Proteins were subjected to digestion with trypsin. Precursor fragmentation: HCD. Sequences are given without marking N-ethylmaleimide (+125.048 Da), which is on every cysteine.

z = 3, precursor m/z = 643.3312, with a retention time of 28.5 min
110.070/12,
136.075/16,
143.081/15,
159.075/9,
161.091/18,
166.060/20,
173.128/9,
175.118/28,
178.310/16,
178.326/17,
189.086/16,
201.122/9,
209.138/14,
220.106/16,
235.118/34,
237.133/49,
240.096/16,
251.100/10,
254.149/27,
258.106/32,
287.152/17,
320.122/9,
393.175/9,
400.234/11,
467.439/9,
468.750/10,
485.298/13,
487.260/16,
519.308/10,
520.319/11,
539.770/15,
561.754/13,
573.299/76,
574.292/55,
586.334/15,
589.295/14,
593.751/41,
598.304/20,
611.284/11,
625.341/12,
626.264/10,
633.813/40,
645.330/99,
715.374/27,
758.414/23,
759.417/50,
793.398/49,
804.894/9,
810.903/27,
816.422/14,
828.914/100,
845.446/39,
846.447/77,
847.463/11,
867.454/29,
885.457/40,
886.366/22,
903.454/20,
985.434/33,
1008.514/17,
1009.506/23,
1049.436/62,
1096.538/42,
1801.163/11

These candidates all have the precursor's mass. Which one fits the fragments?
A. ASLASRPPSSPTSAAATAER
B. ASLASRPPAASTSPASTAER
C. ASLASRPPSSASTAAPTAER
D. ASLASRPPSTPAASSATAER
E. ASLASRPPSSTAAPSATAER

ASLASRPPSSASTAAPTAER, listed as C. Per candidate, the matched b and y ions number 7 for A, 6 for B, 12 for C, 7 for D and 7 for E.

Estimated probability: 99%
Assigned peaks: 828.914 is y17++ | 573.299 is y5 | 793.398 is y16++ | 633.813 is b14-H2O++ | 885.457 is y18++ | 867.454 is b9 | 175.118 is y1 | 254.149 is b3-H2O | 715.374 is y7 | 598.304 is b13-H2O++ | 903.454 is y9 | 287.152 is y5++ | 1008.514 is b11-NH3 | 586.334 is b6 | 816.422 is y8 | 468.750 is b10-H2O++ | 159.075 is b2